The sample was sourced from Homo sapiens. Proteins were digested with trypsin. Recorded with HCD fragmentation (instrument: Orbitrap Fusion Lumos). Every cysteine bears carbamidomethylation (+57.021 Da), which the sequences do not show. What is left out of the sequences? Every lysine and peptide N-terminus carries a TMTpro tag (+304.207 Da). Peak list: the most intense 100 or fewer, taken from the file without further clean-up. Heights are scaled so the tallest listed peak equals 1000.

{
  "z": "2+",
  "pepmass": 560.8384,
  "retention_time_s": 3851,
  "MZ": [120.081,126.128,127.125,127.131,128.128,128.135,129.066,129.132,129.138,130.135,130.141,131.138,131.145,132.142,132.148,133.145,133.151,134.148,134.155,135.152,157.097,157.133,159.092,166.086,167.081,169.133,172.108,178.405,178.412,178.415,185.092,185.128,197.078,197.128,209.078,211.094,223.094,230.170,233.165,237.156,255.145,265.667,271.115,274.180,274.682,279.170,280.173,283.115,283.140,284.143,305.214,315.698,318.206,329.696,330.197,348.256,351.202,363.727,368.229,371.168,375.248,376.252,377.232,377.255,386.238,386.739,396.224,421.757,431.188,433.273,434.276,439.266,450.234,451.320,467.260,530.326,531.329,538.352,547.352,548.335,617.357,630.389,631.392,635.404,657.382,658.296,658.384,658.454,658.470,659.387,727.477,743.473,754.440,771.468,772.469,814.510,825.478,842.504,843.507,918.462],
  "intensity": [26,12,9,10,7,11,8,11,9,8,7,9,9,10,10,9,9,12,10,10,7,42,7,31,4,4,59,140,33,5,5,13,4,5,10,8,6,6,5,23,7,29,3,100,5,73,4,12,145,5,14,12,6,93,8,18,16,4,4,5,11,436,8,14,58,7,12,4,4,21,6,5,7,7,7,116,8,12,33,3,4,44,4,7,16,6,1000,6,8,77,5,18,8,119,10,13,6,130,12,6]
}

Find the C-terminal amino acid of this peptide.
F, that is, phenylalanine.

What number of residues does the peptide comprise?
8 residues in total.

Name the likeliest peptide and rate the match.
APGQLALF
ID confidence: almost certain, 99%

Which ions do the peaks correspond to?
ion	m/z
immonium F	120.081
tag reporter	126.128
tag reporter	127.125
tag reporter	127.131
tag reporter	128.128
tag reporter	128.135
tag reporter	129.132
tag reporter	129.138
tag reporter	130.135
tag reporter	130.141
tag reporter	131.138
tag reporter	131.145
tag reporter	132.142
tag reporter	132.148
tag reporter	133.145
tag reporter	133.151
tag reporter	134.148
tag reporter	134.155
tag reporter	135.152
internal LA-CO	157.133
y1	166.086
internal LA	185.128
y2	279.170
y2 13C	280.173
internal PGQ	283.140
internal PGQ 13C	284.143
intact tag	305.214
a1	348.256
b1	376.252
b1 13C	377.255
internal PGQL	396.224
internal PGQLA	467.260
b3	530.326
b3 13C	531.329
a4	630.389
a4 13C	631.392
b4	658.384
b4 13C	659.387
a5	743.473
b5-NH3	754.440
b5	771.468
b5 13C	772.469
a6	814.510
b6-NH3	825.478
b6	842.504
b6 13C	843.507

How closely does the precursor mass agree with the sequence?
The error is +0.9 ppm relative to the theoretical m/z of 560.8379.